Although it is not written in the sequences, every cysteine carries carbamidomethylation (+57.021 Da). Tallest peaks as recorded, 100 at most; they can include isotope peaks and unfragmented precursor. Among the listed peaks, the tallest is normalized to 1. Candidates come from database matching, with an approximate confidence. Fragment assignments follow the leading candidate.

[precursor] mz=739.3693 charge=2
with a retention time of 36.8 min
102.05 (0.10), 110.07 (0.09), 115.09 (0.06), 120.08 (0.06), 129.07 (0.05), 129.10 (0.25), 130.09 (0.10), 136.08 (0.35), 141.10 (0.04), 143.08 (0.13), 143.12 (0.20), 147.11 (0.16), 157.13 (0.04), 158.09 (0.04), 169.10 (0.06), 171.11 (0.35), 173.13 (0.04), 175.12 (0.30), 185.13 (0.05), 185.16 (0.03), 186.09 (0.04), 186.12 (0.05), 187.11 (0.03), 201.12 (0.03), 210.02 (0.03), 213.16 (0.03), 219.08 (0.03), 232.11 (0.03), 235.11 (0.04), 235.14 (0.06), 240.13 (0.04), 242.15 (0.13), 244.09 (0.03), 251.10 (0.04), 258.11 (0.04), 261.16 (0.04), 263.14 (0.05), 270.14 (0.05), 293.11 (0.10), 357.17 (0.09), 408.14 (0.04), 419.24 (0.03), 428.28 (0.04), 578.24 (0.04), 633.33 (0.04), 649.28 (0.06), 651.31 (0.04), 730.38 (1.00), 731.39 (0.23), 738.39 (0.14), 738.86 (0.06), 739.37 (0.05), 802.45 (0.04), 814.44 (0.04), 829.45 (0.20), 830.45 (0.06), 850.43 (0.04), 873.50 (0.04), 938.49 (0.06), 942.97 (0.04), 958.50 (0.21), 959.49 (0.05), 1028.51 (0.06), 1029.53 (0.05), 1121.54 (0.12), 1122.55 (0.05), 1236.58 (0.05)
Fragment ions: 175.12: y1 +R | 633.33: y6 | 730.38: y7 +P | 829.45: y8 +V | 958.50: y9 +E | 1121.54: y10 +Y | 1236.58: y11 +D | 171.11: b2 +VA | 242.15: b3 +A | 357.17: b4 +D | 649.28: b6 +YE | 158.09: y1-NH3 | 143.12: a2 | 115.09: internal AA-CO | 143.08: internal AA | 169.10: internal SV-H2O | 186.09: internal NA | 187.11: internal SV | 258.11: internal AAD | 293.11: internal YE | 408.14: internal DYE | 102.05: E immonium | 136.08: Y immonium | 1122.55: y10 13C
Peptide call: VAADYEVPSSVNAR [99%]
PTMs: none | Molecular formula: C63H100N18O23 | Error: +2.1 ppm | Order not fixed by the main ion series: V1-A2, S9-A13

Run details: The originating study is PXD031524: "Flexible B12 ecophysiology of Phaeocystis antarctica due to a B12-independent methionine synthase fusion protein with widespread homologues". The sample was prepared from Phaeocystis antarctica. The digestion used trypsin. The instrument used was Q Exactive.